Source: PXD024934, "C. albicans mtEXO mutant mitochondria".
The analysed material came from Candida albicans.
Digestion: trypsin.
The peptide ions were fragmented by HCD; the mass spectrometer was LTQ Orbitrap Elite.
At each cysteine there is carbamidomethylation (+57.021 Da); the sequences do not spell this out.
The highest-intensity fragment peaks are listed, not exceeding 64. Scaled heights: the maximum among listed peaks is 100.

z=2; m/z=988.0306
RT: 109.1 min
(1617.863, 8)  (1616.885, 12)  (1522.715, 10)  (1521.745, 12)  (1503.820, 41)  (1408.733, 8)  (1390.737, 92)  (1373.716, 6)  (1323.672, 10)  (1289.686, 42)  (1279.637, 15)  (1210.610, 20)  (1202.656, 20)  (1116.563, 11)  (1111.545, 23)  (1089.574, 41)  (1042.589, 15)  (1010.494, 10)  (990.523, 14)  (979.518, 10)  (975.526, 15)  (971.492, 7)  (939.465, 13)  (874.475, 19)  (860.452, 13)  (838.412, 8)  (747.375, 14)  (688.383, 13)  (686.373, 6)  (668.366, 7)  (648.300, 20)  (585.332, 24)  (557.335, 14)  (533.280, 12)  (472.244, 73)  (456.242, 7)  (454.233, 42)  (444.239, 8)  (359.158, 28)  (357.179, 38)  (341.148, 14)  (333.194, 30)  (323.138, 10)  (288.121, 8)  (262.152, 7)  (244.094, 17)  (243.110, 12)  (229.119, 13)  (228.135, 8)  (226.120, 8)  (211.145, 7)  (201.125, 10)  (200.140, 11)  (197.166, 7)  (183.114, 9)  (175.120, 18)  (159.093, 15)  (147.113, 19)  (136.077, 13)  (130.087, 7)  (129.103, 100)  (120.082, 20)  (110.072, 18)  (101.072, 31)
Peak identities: y13 at 1390.737, b4 at 472.244, b4-18 at 454.233, y12 at 1289.686, y14 at 1503.820, y10 at 1089.574, immonium Q at 101.072, y3 at 333.194, b3 at 359.158, b5 at 585.332, y11 at 1202.656, y8 at 874.475, y1 at 175.120, y9 at 975.526, b3-18 at 341.148, a5 at 557.335, y6 at 688.383, internal NQ at 243.110, internal IN-28 at 200.140, precursor-17^2+ at 979.518, internal SI at 201.125, internal SI-18 at 183.114, internal IN at 228.135, y2 at 262.152, b6-18 at 668.366, y13-17 at 1373.716, b6 at 686.373
Interpretation: DDKLITSINTSVNQLASR (confident, 99%)
PTMs: none; Precursor error: +4.3 ppm; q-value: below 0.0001; From protein: MICOS complex subunit MIC60 (MIC60, Q5A044); Residues: 239-256
Probably mixed in: IDQVNQYQQIVDAEWK (2+), giving y1 at 147.113, b2 at 229.119, b3 at 357.179, y5 at 648.300, y6 at 747.375, y7 at 860.452, y10 at 1279.637, y12 at 1521.745